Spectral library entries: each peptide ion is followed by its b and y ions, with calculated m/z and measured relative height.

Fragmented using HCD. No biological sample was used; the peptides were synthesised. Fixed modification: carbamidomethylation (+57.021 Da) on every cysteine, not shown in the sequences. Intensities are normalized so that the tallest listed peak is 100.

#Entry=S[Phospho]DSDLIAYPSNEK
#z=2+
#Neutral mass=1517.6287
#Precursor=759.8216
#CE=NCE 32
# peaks
147.113:6 "y1"
276.155:2 "y2"
283.033:3 "b2"
370.065:2 "b3"
390.198:5 "y3"
477.230:6 "y4"
485.092:15 "b4"
574.283:100 "y5"
575.293:16 "y10²⁺"
598.176:4 "b5"
737.346:35 "y6"
808.384:59 "y7"
921.468:31 "y8"
1034.552:7 "y9"
1149.579:4 "y10"

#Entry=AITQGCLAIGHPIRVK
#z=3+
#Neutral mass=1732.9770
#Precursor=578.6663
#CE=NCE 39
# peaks
147.113:7 "y1"
185.128:34 "b2"
246.181:2 "y2"
286.176:4 "b3"
306.713:4 "y5²⁺"
375.243:6 "y6²⁺"
402.282:10 "y3"
403.753:5 "y7²⁺"
460.295:6 "y8²⁺"
495.814:9 "y9²⁺"
515.366:4 "y4"
552.356:7 "y10²⁺"
612.419:100 "y5"
631.287:1 "b6"
632.371:5 "y11²⁺"
660.882:14 "y12²⁺"
724.911:2 "y13²⁺"
744.371:2 "b7"
749.478:20 "y6"
806.500:66 "y7"
919.584:31 "y8"
990.621:36 "y9"
1103.705:12 "y10"
1263.735:4 "y11"
1320.757:15 "y12"

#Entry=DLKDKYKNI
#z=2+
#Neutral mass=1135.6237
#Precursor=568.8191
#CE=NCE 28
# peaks
132.102:10 "y1"
229.118:29 "b2"
246.145:42 "y2"
374.240:14 "y3"
446.250:38 "b7²⁺"
454.764:93 "y7²⁺"
472.240:14 "b4"
503.272:73 "b8²⁺"
511.306:100 "y8²⁺"
537.303:19 "y4"
600.335:16 "b5"
665.398:13 "y5"
763.398:37 "b6"
780.425:65 "y6"
891.493:38 "b7"
908.520:46 "y7"

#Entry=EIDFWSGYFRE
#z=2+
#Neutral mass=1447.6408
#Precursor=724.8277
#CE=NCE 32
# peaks
243.134:7 "b2"
304.162:5 "y2"
358.161:17 "b3"
451.230:9 "y3"
505.229:3 "b4"
614.293:6 "y4"
671.315:37 "y5"
691.309:2 "b5"
758.347:100 "y6"
778.341:1 "b6"
944.426:73 "y7"
1091.495:26 "y8"
1206.521:48 "y9"

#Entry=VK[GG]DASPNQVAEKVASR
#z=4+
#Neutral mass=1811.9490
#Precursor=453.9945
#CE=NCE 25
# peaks
175.119:2 "y1"
216.632:1 "y4²⁺"
229.124:1 "b3²⁺"
262.151:2 "y2"
264.642:2 "b4²⁺"
280.679:4 "y5²⁺"
308.158:6 "b5²⁺"
333.188:11 "y3"
342.214:3 "b2"
345.201:3 "y6²⁺"
356.685:3 "b6²⁺"
380.719:23 "y7²⁺"
400.223:100 "y11³⁺"
413.706:5 "b7²⁺"
429.233:6 "y12³⁺"
430.253:27 "y8²⁺"
432.257:12 "y4"
457.241:2 "b3"
477.736:4 "b8²⁺"
494.283:21 "y9²⁺"
528.278:18 "b4"
551.304:34 "y10²⁺"
560.352:5 "y5"
571.967:6 "y15³⁺"
599.831:93 "y11²⁺"
615.310:45 "b5"
643.347:7 "y12²⁺"
678.865:1 "y13²⁺"
689.394:4 "y6"
712.362:1 "b6"
736.379:1 "y14²⁺"
760.431:10 "y7"
826.405:3 "b7"
859.500:3 "y8"
954.464:1 "b8"
987.558:1 "y9"